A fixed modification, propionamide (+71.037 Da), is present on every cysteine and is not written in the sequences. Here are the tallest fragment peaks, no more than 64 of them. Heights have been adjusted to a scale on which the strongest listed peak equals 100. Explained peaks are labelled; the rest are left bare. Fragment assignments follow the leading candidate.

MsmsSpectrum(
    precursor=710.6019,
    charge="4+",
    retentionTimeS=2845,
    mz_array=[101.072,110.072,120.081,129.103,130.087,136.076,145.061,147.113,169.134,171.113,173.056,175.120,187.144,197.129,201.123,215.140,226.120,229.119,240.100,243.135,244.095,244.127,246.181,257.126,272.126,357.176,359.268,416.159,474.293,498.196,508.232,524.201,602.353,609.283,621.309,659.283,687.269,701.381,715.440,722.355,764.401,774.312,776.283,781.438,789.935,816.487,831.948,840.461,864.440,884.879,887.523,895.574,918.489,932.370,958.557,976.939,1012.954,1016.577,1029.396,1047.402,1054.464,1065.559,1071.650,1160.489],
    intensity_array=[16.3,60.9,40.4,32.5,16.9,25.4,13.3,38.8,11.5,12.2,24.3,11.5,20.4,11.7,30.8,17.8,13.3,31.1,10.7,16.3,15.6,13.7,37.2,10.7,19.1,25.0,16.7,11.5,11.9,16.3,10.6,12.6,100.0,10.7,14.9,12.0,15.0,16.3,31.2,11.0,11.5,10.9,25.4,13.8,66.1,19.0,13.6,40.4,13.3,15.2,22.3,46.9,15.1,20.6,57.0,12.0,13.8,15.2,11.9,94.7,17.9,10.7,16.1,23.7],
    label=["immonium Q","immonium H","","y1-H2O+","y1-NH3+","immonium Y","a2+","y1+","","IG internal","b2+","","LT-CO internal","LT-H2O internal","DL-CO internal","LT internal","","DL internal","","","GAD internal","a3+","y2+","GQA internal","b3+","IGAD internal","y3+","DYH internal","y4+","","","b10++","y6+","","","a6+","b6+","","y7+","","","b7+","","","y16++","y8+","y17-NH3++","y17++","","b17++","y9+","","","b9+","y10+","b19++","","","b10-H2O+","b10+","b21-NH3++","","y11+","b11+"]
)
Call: DGVDYHSSADLTGQANHIAATIGADIVK (99%)
Monoisotopic mass: 2838.3784 Da
Precursor mass error: +0.0 ppm
Share of listed intensity explained: 76%
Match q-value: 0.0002

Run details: The digest was prepared with trypsin. Instrument for these spectra: Q Exactive.